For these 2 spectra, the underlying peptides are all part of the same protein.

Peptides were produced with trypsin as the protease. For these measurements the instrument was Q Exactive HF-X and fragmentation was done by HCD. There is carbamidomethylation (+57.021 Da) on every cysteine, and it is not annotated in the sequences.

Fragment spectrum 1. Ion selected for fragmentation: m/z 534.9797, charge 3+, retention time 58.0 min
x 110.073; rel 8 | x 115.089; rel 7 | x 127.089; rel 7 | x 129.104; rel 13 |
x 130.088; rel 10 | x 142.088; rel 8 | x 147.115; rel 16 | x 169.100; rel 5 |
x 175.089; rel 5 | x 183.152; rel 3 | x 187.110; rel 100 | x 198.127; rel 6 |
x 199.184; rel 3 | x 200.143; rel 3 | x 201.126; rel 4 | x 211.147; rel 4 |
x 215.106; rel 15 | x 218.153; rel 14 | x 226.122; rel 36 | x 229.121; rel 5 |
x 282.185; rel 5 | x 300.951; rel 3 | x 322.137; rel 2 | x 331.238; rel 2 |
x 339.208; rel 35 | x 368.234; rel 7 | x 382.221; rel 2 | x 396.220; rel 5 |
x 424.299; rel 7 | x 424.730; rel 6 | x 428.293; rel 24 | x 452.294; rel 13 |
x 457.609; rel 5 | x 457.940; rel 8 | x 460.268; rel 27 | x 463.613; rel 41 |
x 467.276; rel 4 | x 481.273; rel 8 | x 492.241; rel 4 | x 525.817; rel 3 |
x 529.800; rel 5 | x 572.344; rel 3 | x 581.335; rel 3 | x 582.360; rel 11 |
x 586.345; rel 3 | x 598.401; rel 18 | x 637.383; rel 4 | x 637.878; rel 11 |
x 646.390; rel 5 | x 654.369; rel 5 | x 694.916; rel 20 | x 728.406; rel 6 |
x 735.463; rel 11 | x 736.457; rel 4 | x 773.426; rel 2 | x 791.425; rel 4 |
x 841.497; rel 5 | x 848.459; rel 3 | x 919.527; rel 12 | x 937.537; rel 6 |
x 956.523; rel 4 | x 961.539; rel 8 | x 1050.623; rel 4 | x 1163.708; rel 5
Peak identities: y1 +K = 147.115, y2 +A = 218.153, y3 +L = 331.238, y4 +P = 428.293, y6 +GL = 598.401, y7 +H = 735.463, y7^2 = 368.234, y8 +W[Oxidation] = 937.537, y9 +I = 1050.623, y9^2 = 525.817, y10 +L = 1163.708, y10^2 = 582.360, y11^2 +Q = 646.390, y12^2 +P = 694.916, y12^3 = 463.613, b2 +DV = 215.106, y1-H2O = 129.104, y1-NH3 = 130.088, y2-H2O = 200.143, y2-NH3 = 201.126, y11-NH3^2 = 637.878, a2 = 187.110, internal LP-CO = 183.152, internal PQ-CO = 198.127, internal LP = 211.147, internal PQ = 226.122, internal PLA = 282.185, internal PQL = 339.208, internal PQLI = 452.294, internal PQLIW[Oxidation] = 654.369, imm(H) = 110.073
Putative peptide: DVPQLIW[Oxidation]HGLPLAK
How sure: good

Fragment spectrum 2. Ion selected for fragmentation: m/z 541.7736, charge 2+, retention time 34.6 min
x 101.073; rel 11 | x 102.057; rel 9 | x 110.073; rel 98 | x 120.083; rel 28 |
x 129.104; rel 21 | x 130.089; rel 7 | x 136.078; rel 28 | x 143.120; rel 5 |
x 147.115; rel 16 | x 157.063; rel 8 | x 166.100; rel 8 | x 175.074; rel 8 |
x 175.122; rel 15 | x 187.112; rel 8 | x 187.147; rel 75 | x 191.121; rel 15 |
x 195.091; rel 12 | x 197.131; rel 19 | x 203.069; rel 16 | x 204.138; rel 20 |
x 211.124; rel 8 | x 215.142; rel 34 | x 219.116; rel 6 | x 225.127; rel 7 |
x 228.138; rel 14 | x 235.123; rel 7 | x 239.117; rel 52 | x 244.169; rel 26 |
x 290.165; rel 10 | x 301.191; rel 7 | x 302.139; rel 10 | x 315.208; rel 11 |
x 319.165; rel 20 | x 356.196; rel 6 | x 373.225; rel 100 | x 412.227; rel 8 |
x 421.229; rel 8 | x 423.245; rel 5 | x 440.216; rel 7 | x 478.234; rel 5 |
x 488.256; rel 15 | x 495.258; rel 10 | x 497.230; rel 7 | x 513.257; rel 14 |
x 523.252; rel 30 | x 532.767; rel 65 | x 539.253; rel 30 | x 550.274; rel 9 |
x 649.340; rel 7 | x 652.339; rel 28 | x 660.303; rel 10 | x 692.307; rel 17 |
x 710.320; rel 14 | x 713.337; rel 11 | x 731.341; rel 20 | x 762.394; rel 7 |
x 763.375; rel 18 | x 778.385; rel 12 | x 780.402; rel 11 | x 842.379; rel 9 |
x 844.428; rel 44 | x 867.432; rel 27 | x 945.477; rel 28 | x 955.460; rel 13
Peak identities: y1 +R = 175.122, y3 +PT = 373.225, y4 +D = 488.256, y6 +GD = 660.303, y7 +A = 731.341, y8 +L = 844.428, y9 +T = 945.477, b2 +HT = 239.117, b4 +LA = 423.245, b7 +GDD = 710.320, y3-NH3 = 356.196, y7-H2O = 713.337, b7-H2O = 692.307, a2 = 211.124, prec-H2O^2 = 532.767, imm(H) = 110.073
Putative peptide: HTLAGDDPTR
How sure: firm

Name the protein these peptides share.
Pyruvate dehydrogenase E1 component subunit alpha (pdhA, A0A1D2LH44, Brochothrix thermosphacta).

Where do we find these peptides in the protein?
DVPQLIWHGLPLAK (107-120), HTLAGDDPTR (274-283).

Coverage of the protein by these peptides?
A total of 24 of 371 residues (6%).